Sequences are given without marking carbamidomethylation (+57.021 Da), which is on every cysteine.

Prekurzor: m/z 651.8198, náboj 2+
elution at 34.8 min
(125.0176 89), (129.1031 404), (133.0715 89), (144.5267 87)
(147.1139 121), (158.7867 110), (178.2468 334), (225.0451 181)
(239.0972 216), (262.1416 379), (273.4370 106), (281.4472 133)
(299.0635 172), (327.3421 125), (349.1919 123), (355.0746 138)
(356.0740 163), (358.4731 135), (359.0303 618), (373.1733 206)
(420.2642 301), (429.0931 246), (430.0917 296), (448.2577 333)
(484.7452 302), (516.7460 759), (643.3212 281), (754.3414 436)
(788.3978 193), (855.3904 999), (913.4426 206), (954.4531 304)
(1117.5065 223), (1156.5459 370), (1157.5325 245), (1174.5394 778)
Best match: KGYVTGGSYQDK, probability 0.99
Mods: none
Precursor mass error: -0.1 ppm
Intensity explained: 56%
Backbone bonds with an ion: 8 of 11
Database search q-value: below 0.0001
Observed mass: 1301.625 Da
Residues the ladder does not order: G6-Y9
Ion assignments:
855.3904: y8
1174.5394: y11
754.3414: y7
129.1031: y1-H2O
262.1416: y2
1156.5459: b11
448.2577: b4
954.4531: y9
420.2642: a4
643.3212: p-NH3 2+
1157.5325: y11-NH3
1117.5065: y10
913.4426: b9
373.1733: y3-NH3
349.1919: b3
147.1139: y1

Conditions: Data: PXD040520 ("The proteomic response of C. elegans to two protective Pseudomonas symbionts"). The sample derives from Caenorhabditis elegans. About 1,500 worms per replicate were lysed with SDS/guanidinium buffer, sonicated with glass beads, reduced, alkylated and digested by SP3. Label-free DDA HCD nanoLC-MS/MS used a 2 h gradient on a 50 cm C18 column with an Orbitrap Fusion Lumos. enzyme=trypsin. Setup: Orbitrap Fusion Lumos, HCD.